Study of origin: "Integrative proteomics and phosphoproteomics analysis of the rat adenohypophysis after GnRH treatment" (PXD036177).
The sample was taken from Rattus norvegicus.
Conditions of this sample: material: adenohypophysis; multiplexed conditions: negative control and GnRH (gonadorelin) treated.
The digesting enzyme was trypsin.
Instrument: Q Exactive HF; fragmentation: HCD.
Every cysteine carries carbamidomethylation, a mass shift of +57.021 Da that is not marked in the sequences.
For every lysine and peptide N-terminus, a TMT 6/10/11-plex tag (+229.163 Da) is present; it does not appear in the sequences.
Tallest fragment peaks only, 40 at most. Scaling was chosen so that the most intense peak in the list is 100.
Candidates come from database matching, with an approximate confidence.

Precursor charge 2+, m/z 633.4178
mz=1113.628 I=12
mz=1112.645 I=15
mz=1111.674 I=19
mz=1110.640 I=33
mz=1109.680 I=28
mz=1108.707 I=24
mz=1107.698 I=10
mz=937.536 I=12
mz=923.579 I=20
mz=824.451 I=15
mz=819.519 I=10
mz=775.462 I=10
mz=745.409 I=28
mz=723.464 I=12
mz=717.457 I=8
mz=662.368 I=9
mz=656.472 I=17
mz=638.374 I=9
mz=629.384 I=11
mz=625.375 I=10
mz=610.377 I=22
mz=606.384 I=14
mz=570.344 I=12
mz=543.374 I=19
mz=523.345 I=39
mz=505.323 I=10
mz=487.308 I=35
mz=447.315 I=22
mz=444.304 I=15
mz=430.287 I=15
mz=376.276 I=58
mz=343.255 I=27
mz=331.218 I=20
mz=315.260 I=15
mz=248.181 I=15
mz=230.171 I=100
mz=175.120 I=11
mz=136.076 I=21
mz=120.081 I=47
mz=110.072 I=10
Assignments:
* 136.08 = immonium Y
* 230.17 = whole tag
* 315.26 = a1
* 343.26 = b1
* 376.28 = y1
* 430.29 = b2
* 447.32 = y2
* 543.37 = b3
* 610.38 = y3
* 723.46 = y4
* 819.52 = b5
* 923.58 = y6
Candidates, best first: {"LSLLYAK": 0.99}
Modifications: only the fixed ones | Chemical formula: C55[13C]8H106N10[15N]2O14 | Monoisotopic mass: 1264.8161 Da | Mass error: +3.9 ppm | Share of listed intensity explained: 41% | Precursor neutral mass: 1264.821 Da